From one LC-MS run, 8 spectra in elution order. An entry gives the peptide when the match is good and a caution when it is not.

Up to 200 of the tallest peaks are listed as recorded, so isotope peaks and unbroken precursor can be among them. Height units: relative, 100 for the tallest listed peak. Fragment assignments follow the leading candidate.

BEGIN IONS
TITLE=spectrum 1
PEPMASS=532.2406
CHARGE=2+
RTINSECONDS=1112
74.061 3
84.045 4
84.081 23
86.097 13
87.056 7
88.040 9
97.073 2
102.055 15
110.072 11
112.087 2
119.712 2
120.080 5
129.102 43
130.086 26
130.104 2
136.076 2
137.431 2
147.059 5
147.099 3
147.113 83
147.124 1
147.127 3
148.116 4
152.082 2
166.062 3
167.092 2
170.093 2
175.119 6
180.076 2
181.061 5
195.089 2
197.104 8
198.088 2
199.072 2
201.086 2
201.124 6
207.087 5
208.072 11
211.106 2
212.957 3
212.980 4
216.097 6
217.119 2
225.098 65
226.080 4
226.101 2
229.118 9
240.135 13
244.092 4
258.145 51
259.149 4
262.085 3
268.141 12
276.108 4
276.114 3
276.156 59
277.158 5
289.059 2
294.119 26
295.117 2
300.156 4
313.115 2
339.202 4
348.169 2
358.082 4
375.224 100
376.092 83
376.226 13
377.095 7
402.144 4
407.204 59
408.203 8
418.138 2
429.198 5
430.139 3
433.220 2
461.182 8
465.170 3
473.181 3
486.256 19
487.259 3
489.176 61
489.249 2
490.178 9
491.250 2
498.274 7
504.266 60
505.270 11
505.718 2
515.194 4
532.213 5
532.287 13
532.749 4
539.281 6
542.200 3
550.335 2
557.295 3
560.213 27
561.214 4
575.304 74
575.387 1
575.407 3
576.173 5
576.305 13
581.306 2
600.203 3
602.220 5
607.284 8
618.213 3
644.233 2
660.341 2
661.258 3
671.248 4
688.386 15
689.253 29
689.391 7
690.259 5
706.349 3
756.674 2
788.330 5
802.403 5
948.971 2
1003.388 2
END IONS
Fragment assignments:
84.05  Imm-E-H2O
84.08  Imm-K-NH3
86.10  Imm-L/I
102.06  Imm-E
110.07  Imm-H
129.10  y1-H2O
130.09  y1-NH3
130.10  y1-H2O 13C
147.11  y1
148.12  y1 13C
197.10  a2
201.09  internal AE
201.12  internal EV-CO
207.09  b2-H2O
211.11  internal EV-H2O
225.10  b2
226.10  b2 13C
229.12  internal EV
258.15  y2-H2O
259.15  y2-H2O 13C
276.16  y2
277.16  y2 13C
289.06  internal HC[Trioxidation]
300.16  internal AEV
358.08  b3-H2O
375.22  y3
376.09  b3
376.23  y3 13C
377.10  b3 13C
402.14  internal HC[Trioxidation]I
429.20  internal AEVE
461.18  a4
473.18  internal HC[Trioxidation]IA
486.26  y4-H2O
487.26  y4-H2O 13C
489.18  b4
490.18  b4 13C
504.27  y4
505.27  y4 13C
542.20  b5-H2O
557.30  y5-H2O
560.21  b5
561.21  b5 13C
575.30  y5
661.26  a6
671.25  b6-H2O
688.39  y6
689.25  b6
689.39  y6 13C
690.26  b6 13C
788.33  b7
ID: SHC[Trioxidation]IAEVEK [fairly confident, 90%]
Stretches of unproven order: S1-H2

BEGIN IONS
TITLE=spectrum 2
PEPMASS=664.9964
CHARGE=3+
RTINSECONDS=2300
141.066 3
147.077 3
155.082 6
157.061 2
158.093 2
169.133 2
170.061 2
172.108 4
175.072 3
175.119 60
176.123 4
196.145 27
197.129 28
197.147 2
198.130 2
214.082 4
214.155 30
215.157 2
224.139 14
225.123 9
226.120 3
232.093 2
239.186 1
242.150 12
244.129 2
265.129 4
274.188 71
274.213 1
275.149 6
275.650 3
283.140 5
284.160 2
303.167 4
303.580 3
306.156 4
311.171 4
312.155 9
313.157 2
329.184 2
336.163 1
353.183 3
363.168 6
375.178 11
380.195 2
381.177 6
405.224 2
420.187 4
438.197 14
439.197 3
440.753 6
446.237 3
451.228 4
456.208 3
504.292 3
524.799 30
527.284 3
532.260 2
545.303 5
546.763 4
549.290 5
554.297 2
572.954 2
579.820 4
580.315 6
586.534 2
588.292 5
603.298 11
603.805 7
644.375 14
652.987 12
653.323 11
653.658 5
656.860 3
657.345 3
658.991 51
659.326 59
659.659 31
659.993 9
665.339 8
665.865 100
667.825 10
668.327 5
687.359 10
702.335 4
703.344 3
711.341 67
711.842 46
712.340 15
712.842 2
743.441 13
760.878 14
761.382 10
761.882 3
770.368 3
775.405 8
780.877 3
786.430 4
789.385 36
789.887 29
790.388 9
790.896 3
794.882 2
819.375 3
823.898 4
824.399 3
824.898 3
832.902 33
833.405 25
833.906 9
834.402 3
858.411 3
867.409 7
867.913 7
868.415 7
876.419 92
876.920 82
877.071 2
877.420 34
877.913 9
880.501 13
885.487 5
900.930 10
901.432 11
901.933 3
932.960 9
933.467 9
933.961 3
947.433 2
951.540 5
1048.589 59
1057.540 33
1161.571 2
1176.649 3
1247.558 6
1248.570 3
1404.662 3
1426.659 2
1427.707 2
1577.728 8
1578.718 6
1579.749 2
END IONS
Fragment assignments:
147.08  internal SS-CO
157.06  internal SS-H2O
158.09  y1-NH3
175.07  internal SS
175.12  y1
176.12  y1 13C
214.08  internal SSG-H2O
214.16  a2
215.16  a2 13C
224.14  b2-H2O
225.12  b2-NH3
226.12  internal SGV-H2O
232.09  internal SSG
242.15  b2
244.13  internal SGV
275.15  y3++
275.65  y3++ 13C
311.17  b3-H2O
312.16  b3-NH3
313.16  b3-NH3 13C
329.18  b3
375.18  y2-H2O
456.21  b5-NH3
532.26  y3-NH3
546.76  y8++
549.29  y3
554.30  b6-H2O
658.99  precursor-H2O+++
659.33  precursor-H2O+++ 13C
659.66  precursor-H2O+++ 13C2
659.99  precursor-H2O+++ 13C3
667.83  y10++
668.33  y10++ 13C
702.34  y11-H2O++
711.34  y11++
711.84  y11++ 13C
712.34  y11++ 13C2
712.84  y11++ 13C3
760.88  y12++
761.38  y12++ 13C
761.88  y12++ 13C2
770.37  b8-H2O
780.88  y13-NH3++
789.39  y13++
789.89  y13++ 13C
790.39  y13++ 13C2
790.90  y13++ 13C3
819.38  y6-NH3
823.90  y14-H2O++
824.40  y14-H2O++ 13C
824.90  y14-H2O++ 13C2
832.90  y14++
833.41  y14++ 13C
833.91  y14++ 13C2
834.40  y14++ 13C3
867.41  y15-H2O++
867.91  y15-H2O++ 13C
868.42  y15-H2O++ 13C2
876.42  y15++
876.92  y15++ 13C
877.42  y15++ 13C2
900.93  b16-H2O++
901.43  b16-H2O++ 13C
901.93  b16-H2O++ 13C2
932.96  y16++
933.47  y16++ 13C
933.96  y16++ 13C2
947.43  y7-NH3
1404.66  y11-NH3
ID: QLSSGVSEIQQTADRW[Dioxidation]R [fairly confident, 90%]
Stretches of unproven order: E8-I9, Q10-D14, R15-W16

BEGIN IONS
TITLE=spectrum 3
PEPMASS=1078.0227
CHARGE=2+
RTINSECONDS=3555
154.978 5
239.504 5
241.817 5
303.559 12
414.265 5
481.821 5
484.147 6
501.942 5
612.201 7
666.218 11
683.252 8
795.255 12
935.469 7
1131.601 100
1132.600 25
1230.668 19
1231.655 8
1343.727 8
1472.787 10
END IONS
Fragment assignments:
484.15  b4
612.20  b5
666.22  b6-NH3
683.25  b6
795.26  b7-NH3
935.47  y8
1131.60  y10
1132.60  y10 13C
1230.67  y11
1343.73  y12
1472.79  y13
ID: QGC[Trioxidation]FQAEIVPVTTTVRDDK [doubtful, 35%]

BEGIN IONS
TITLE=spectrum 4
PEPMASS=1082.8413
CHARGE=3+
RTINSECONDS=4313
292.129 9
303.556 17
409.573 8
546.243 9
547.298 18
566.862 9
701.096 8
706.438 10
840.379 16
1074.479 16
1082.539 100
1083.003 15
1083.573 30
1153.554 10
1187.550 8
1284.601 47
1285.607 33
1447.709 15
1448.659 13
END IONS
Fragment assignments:
292.13  internal AYG
840.38  y7
1074.48  y9
1187.55  y10
1284.60  y11
1285.61  y11 13C
ID: VDSGYRSAMSVQSSLVMYPIYAYGSEEQK via the M+1 peak [tentative, 60%]

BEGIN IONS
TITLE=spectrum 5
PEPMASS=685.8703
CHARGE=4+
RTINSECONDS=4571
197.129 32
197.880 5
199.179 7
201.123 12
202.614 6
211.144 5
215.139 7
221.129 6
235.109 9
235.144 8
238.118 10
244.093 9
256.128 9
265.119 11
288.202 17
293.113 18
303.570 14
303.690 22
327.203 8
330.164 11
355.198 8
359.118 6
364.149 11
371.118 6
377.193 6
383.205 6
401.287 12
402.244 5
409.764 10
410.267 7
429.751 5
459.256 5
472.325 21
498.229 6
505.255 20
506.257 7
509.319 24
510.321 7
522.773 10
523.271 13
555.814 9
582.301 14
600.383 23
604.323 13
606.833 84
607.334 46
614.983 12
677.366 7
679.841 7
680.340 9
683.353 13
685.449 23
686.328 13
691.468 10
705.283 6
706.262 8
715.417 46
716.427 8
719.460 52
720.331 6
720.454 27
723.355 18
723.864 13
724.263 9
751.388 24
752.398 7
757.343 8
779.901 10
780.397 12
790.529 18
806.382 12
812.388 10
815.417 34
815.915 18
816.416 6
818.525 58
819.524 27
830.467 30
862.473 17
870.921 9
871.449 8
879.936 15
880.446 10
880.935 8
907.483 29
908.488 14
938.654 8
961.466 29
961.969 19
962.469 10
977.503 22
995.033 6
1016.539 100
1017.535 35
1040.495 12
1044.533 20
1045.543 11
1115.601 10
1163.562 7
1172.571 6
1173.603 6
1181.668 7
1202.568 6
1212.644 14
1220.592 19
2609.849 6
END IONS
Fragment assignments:
303.69  b6++
364.15  internal YEA
377.19  y3
409.76  b8++
410.27  b8++ 13C
505.26  y5
506.26  y5 13C
509.32  b5
510.32  b5 13C
522.77  y10++
523.27  y10++ 13C
555.81  b10++
604.32  y6
679.84  y12++
680.34  y12++ 13C
719.46  b7
723.36  y13++
751.39  y7
752.40  y7 13C
779.90  y14++
780.40  y14++ 13C
790.53  a8
815.42  y15++
815.92  y15++ 13C
816.42  y15++ 13C2
818.53  b8
819.52  b8 13C
870.92  y16-H2O++
879.94  y16++
907.48  y9
908.49  y9 13C
961.47  y17++
961.97  y17++ 13C
962.47  y17++ 13C2
995.03  b18++
1044.53  y10
1045.54  y10 13C
1173.60  b22-NH3++
1181.67  b11
ID: RPVGVPLVYEALSWQHGVFVGAAMR via the M+1 peak [confident, 99%]
Stretches of unproven order: R1-V5, W14-Q15, G17-V18, G21-A22, A23-R25

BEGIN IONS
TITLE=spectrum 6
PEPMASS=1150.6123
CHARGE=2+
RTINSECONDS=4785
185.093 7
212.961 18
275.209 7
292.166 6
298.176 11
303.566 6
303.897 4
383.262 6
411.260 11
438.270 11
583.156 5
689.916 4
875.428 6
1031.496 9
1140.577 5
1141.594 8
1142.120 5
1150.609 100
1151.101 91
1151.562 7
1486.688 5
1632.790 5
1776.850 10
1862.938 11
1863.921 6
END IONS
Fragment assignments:
185.09  b2
275.21  y2
292.17  internal YK
298.18  b3
383.26  a4
411.26  b4
438.27  y3
1031.50  b10
1141.59  precursor-H2O++
1150.61  precursor++
1151.10  precursor++ 13C
1632.79  y13
1776.85  y15
1862.94  b17
ID: SPIILGSPEDVTEFLEIYKK with a sodium ion in place of a proton (+21.982 Da); the site is not settled [tentative, 40%]

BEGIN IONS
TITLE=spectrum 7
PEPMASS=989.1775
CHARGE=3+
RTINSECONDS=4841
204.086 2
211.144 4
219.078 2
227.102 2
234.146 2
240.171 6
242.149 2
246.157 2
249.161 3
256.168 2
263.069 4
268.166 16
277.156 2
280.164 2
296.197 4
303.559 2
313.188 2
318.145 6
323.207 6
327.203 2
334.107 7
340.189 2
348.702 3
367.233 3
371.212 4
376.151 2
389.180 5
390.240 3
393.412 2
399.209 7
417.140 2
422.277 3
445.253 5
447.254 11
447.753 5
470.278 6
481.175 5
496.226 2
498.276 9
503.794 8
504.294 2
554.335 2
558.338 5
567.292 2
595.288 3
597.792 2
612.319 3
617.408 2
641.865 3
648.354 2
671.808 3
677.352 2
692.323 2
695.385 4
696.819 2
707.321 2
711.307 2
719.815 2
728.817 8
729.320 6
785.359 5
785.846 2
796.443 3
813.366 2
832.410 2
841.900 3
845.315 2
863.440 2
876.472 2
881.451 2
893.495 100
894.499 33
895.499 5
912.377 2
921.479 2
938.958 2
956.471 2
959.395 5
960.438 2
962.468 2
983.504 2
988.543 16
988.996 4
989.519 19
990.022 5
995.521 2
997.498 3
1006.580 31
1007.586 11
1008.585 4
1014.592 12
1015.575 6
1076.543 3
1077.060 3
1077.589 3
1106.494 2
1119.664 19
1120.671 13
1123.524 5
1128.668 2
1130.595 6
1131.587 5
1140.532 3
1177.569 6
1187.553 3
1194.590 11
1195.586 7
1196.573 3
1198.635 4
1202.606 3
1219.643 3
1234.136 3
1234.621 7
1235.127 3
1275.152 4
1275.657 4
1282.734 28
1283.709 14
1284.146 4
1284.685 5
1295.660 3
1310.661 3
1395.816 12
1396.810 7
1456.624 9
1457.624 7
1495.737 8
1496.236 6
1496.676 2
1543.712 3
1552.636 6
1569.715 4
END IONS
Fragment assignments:
211.14  internal PL
219.08  internal AM[Oxidation]
240.17  a3
242.15  internal IQ
246.16  y2
249.16  internal LY-CO
263.07  internal M[Oxidation]D
268.17  b3
277.16  internal LY
313.19  internal IQA
334.11  internal AM[Oxidation]D
371.21  a4
376.15  internal M[Oxidation]DL
390.24  internal LLY
399.21  b4
445.25  y4
447.25  y8++
447.75  y8++ 13C
470.28  a5
481.18  internal FAM[Oxidation]D
498.28  b5
503.79  y9++
504.29  y9++ 13C
558.34  y5
595.29  b6-NH3
612.32  b6
641.87  y11++
796.44  y7
876.47  y8-NH3
893.50  y8
894.50  y8 13C
895.50  y8 13C2
1006.58  y9
1007.59  y9 13C
1008.59  y9 13C2
1106.49  b10-NH3
1119.66  y10
1120.67  y10 13C
1123.52  b10
1234.14  y21++
1275.15  y22-NH3++
1275.66  y22-NH3++ 13C
1282.73  y11
1395.82  y12
1396.81  y12 13C
1456.62  b13
1457.62  b13 13C
1569.72  b14
ID: GPLMVNSNYFAM[Oxidation]DLLYIIPTHIQAAR via the M+1 peak [confident, 98%]
Stretches of unproven order: G1-L3, S7-F10, A11-D13, T20-H21, Q23-A24, A25-R26

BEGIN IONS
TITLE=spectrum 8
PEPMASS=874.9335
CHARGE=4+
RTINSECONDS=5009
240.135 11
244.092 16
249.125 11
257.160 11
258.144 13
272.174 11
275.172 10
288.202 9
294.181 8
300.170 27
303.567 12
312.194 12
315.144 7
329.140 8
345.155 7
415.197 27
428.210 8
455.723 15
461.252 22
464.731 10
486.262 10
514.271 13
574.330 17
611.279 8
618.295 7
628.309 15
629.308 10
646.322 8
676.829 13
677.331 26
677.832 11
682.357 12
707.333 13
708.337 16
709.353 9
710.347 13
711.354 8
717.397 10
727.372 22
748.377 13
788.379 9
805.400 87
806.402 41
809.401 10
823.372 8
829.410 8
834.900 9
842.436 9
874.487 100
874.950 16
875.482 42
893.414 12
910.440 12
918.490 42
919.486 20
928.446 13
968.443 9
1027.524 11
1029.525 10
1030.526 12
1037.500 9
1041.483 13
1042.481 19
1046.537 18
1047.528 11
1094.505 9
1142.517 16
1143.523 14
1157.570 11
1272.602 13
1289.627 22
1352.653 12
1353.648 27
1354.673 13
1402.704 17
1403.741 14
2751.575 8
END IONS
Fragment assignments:
244.09  internal DQ
249.13  internal TF
257.16  y2-H2O
258.14  y2-NH3
272.17  a2
275.17  y2
300.17  b2
315.14  internal WQ
345.16  internal LGC[Propionamide]
415.20  b3
428.21  internal DVNV
461.25  y3
514.27  b4
574.33  y4
611.28  b5-NH3
628.31  b5
629.31  b5 13C
709.35  b6-H2O
710.35  b6-NH3
711.35  b6-NH3 13C
727.37  b6
748.38  y5
788.38  y6-NH3
805.40  y6
806.40  y6 13C
910.44  b8-H2O
918.49  y7
919.49  y7 13C
928.45  b8
1027.52  b9
1029.53  y8-NH3
1030.53  y8-NH3 13C
1046.54  y8
1157.57  y9-NH3
1272.60  y10-NH3
1289.63  y10
1402.70  y11
ID: IWDVNVNSVVNTFTM[Oxidation]GSNVLDQQLGC[Propionamide]LWQK via the M+1 peak [fairly confident, 95%]
Stretches of unproven order: I1-W2, N7-S8, V10-V19, D21-Q22, Q29-K30

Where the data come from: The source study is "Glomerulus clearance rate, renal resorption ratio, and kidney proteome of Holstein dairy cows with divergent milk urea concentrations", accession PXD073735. The sample material stems from Bos taurus. Recorded for this sample: strain: German Holstein; material: kidney cortex and medulla; medium: total mixed ration, 15% crude protein. Protease: trypsin. Measured on Q Exactive HF.